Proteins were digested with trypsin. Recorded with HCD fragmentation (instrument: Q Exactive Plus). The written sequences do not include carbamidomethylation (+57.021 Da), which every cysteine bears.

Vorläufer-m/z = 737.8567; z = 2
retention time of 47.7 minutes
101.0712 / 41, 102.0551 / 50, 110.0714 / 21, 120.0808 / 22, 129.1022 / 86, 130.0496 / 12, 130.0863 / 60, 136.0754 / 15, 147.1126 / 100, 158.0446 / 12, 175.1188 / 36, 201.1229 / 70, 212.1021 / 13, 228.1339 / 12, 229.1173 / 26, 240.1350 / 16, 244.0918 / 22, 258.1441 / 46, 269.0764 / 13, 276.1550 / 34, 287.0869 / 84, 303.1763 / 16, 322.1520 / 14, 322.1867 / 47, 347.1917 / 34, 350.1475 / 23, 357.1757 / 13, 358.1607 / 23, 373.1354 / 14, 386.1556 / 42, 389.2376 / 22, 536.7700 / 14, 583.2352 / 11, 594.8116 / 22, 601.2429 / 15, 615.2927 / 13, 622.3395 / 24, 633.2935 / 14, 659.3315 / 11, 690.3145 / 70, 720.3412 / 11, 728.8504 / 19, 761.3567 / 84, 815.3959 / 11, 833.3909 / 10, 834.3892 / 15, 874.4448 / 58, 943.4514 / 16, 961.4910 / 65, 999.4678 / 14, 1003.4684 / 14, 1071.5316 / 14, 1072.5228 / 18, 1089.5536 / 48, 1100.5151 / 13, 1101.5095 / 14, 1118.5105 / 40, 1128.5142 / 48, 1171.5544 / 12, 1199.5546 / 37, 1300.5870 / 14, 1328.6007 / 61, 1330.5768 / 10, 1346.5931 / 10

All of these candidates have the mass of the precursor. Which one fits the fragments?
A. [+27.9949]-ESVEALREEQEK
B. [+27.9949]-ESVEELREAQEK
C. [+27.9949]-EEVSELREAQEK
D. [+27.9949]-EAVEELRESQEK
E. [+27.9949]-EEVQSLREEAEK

E, [+27.9949]-EEVQSLREEAEK. Matches (b and y ions) = 6 for A, 6 for B, 10 for C, 6 for D and 15 for E.

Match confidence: highly likely
Labelled peaks: 101.0712: imm Q, 102.0551: imm E, 129.1022: y1-H2O, 130.0496: a1, 130.0863: y1-NH3, 147.1126: y1, 158.0446: b1, 201.1229: internal-SL, 228.1339: internal-VQ, 229.1173: internal-EV, 258.1441: y2-H2O, 269.0764: b2-H2O, 276.1550: y2, 287.0869: b2, 347.1917: y3, 357.1757: internal-EVQ, 358.1607: a3, 386.1556: b3, 536.7700: y9-NH3 2+, 583.2352: b5-H2O, 594.8116: y10 2+, 601.2429: b5, 659.3315: y11 2+, 728.8504: precursor-H2O 2+, 961.4910: y8, 999.4678: b8, 1071.5316: y9-H2O, 1072.5228: y9-NH3, 1089.5536: y9, 1100.5151: a9, 1101.5095: a9 M+1, 1128.5142: b9, 1171.5544: a10, 1199.5546: b10, 1328.6007: b11